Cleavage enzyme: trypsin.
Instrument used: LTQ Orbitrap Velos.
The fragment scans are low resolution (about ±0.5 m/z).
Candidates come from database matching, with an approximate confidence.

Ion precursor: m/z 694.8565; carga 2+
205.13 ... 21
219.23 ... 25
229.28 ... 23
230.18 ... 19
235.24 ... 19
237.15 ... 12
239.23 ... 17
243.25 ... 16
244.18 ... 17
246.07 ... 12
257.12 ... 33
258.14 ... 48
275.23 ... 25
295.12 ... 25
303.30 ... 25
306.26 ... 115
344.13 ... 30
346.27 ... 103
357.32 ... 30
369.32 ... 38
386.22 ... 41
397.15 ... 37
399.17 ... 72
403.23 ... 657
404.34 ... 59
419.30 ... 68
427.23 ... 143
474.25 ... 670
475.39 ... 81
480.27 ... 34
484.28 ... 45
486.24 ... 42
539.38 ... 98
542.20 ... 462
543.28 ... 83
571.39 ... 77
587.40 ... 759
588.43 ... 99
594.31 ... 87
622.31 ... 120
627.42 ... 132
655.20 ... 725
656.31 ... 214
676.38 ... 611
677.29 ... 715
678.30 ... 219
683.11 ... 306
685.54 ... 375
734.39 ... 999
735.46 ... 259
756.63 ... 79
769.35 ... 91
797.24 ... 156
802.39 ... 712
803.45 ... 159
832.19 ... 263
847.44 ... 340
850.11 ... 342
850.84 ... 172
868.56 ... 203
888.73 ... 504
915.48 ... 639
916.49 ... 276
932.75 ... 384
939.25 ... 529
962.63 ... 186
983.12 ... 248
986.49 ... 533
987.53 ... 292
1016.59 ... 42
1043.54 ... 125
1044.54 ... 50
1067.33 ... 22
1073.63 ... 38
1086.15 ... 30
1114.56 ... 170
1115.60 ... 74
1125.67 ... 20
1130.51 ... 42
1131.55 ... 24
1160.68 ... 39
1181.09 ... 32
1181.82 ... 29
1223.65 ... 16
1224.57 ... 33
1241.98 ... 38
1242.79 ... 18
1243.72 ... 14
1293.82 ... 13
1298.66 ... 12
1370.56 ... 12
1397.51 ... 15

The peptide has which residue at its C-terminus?
Lysine (K)

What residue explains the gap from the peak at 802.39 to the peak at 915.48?
Difference 113.09, in line with leucine or isoleucine (L/I) (residue mass 113.08).

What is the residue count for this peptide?
Peptide length = 13 residues.

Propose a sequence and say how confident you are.
(-17.03)-QSDLDLFIAGAQK (very high)

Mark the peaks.
- 734.39: y7
- 587.40: y6
- 655.20: b6
- 802.39: b7
- 474.25: y5
- 403.23: y4
- 915.48: b8
- 986.49: b9
- 542.20: b5
- 685.54: parent-H2O²⁺
- 847.44: y8
- 987.53: b9+i
- 916.49: b8+i
- 735.46: y7+i
- 656.31: b6+i
- 962.63: y9
- 1114.56: b11
- 803.45: b7+i
- 427.23: b4
- 1043.54: b10
- 346.27: y3
- 588.43: y6+i
- 543.28: b5+i
- 475.39: y5+i
- 1115.60: b11+i
- 399.17: a4
- 404.34: y4+i
- 1044.54: b10+i
- 258.14: y2-NH3
- 386.22: y4-NH3
- 257.12: y2-H2O
- 1224.57: b12-H2O
- 275.23: y2

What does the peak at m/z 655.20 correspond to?
The signal at m/z 655.20 corresponds to b6, namely the first 6 residues (QSDLDL), charge 1+.